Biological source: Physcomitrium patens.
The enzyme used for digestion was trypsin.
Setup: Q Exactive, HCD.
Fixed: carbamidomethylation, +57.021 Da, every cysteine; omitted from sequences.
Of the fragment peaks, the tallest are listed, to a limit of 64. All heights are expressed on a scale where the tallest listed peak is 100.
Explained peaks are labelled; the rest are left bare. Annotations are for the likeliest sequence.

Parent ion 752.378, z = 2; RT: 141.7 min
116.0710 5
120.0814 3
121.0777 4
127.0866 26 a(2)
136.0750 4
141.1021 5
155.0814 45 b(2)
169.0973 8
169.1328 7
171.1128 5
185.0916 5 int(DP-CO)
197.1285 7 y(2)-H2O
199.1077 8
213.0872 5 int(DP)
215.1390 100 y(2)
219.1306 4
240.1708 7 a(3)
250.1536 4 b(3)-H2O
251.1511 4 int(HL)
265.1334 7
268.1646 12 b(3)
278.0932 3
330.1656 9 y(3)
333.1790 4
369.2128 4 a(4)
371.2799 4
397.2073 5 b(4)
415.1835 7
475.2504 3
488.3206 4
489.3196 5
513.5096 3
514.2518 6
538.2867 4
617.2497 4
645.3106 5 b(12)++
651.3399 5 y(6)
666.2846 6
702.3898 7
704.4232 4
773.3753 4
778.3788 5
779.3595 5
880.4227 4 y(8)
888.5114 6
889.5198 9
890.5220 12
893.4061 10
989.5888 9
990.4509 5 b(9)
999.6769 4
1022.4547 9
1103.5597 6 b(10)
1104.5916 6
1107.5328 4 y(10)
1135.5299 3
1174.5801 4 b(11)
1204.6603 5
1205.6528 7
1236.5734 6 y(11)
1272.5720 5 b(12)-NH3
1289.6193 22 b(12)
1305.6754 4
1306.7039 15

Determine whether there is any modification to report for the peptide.
No, none.

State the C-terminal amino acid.
V, that is, valine.

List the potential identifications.
GPLENLNDHLADPV [very strong, 99%]

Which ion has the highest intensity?
What appears at m/z 215.1390 is y(2), namely the last 2 residues (PV), charge 1+.

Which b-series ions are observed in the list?
b2, b3, b4, b9, b10, b11 and b12.

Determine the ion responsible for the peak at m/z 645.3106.
The ion at m/z 645.3106 is b(12)++, corresponding to the first 12 residues (GPLENLNDHLAD), charge 2+.

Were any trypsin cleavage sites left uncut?
No missed sites.